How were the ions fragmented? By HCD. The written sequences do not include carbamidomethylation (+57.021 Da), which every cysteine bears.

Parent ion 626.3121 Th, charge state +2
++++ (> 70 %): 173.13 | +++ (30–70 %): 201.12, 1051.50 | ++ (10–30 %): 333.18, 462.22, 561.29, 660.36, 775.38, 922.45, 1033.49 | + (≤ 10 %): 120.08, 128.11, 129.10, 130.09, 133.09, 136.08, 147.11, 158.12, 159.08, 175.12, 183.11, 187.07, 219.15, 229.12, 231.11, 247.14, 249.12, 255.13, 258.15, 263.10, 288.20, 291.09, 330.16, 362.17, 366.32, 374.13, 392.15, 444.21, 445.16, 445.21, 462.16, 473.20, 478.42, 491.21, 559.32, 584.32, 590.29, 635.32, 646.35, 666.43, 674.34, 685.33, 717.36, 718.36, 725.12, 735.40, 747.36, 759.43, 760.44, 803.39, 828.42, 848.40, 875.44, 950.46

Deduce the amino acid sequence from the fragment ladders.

The precursor ion (m/z 626.3121, charge 2+) has a neutral mass of 1250.610 Da.

y ladder, starting at 19.018 for water plus a proton, read from the C-terminus:
y1 147.11: +128.09 = K
y ion 333.18: +186.07 = a gap (could be W, or A + D, or E + G, in either order)
y ion 462.22: +129.04 = E
y ion 561.29: +99.07 = V
y ion 660.36: +99.07 = V
y ion 775.38: +115.02 = D
y ion 922.45: +147.07 = F
y ion 1051.50: +129.05 = E
Whole peptide (MH+) minus the last y ion: 200.12 = a gap (could be L/I + S, or T + V, in either order)

b-ion series, N-terminus onward, starting at 1.007 (a proton):
b2 201.12: +200.11 = a gap (could be L/I + S, or T + V, in either order)
b3 330.16: +129.04 = E

Partial sequence: [gap 200.11]EFDVVE[gap 186.07]K.

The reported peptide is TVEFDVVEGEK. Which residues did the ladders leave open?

Gap 200.11 -> TV (200.116)
Gap 186.07 -> GE (186.064)
Peptide mass: 1250.603 Da (calculated).

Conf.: confident, 99%
Assigned peaks: y1 +K = 147.11, y3 +GE = 333.18, y4 +E = 462.22, y5 +V = 561.29, y6 +V = 660.36, y7 +D = 775.38, y8 +F = 922.45, y9 +E = 1051.50, b2 +TV = 201.12, b3 +E = 330.16, y1-H2O = 129.10, y1-NH3 = 130.09, y2-H2O = 258.15, y4-H2O = 444.21, y9-H2O = 1033.49, b2-H2O = 183.11, a2 = 173.13, internal EG-CO = 159.08, internal EG = 187.07, internal VE = 229.12, internal FDV = 362.17, internal EFD-H2O = 374.13, internal EFD = 392.15, internal VEFD = 491.21, immonium F = 120.08